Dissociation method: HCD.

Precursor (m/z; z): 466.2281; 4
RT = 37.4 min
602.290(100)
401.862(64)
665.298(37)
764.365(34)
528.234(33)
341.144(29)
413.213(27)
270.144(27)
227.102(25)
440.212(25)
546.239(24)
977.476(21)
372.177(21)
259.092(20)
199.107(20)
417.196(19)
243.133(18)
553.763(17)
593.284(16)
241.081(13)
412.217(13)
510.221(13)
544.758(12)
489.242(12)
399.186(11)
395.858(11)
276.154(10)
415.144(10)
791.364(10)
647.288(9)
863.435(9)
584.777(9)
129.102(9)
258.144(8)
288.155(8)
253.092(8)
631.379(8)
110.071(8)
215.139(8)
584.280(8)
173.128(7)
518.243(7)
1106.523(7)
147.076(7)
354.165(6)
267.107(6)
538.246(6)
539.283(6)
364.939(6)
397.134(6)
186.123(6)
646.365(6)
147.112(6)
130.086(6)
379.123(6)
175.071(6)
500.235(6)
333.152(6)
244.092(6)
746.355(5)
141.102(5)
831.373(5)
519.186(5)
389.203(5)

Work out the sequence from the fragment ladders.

The precursor m/z of 466.2281 at charge 4+ translates to a neutral mass of 1860.883 Da.

y series, C-terminal residue first, counted from water plus a proton (19.018):
y1 147.112: +128.094 = K
y2 276.154: +129.042 = E
y3 413.213: +137.059 = H
y5 665.298: +252.085 = tentatively D + H, order unknown
y6 764.365: +99.067 = V
y7 863.435: +99.070 = V
y8 977.476: +114.041 = N
y9 1106.523: +129.047 = E
From the final y ion to the full peptide (MH+): 755.37 = a gap, not read here

From the N-terminus, the b series, with one proton (1.007) as its origin:
b2 175.071: +174.064 = possibly S + S
b3 288.155: +113.084 = L/I
b4 417.196: +129.041 = E
b5 546.239: +129.043 = E

Between the cleavages of b 546.239 and y 1106.523, by the precursor mass: 210.14 = tentatively L/I + P, order unknown

These steps get as far as (174.064 Da)LEE(210.14 Da)ENVV(252.085 Da)HEK, leaving the gaps open. Leu and Ile weigh the same, so both are written L.

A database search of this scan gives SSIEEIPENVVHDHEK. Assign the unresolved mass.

174.064: SS, 174.064 by calculation
210.14: IP, 210.137 by calculation
252.085: HD, 252.086 by calculation
Calculated mass 1860.885 Da; observed 1860.883 Da.

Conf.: 99%
Ions assigned: y1 at 147.11; y2 at 276.15; y3 at 413.21; y5 at 665.30; y5^2+ at 333.15; y6 at 764.37; y7 at 863.44; y8 at 977.48; y8^2+ at 489.24; y9 at 1106.52; y9^2+ at 553.76; y10^2+ at 602.29; y10^3+ at 401.86; b2 at 175.07; b3 at 288.16; b4 at 417.20; b5 at 546.24; y1-H2O at 129.10; y1-NH3 at 130.09; y2-H2O at 258.14; y5-H2O at 647.29; y6-H2O at 746.36; y9-H2O^2+ at 544.76; y10-H2O^2+ at 593.28; b3-H2O at 270.14; b4-H2O at 399.19; a2 at 147.08; a4 at 389.20; a5 at 518.24; internal-PE-CO at 199.11; internal-IE-CO at 215.14; internal-PE at 227.10; internal-EE-H2O at 241.08; internal-IE at 243.13; internal-EN at 244.09; internal-HD at 253.09; internal-EE at 259.09; internal-HE at 267.11; internal-PEN at 341.14; internal-IEE-H2O at 354.17; internal-IEE at 372.18; internal-PENV at 440.21; internal-PENVV at 539.28; H immonium at 110.07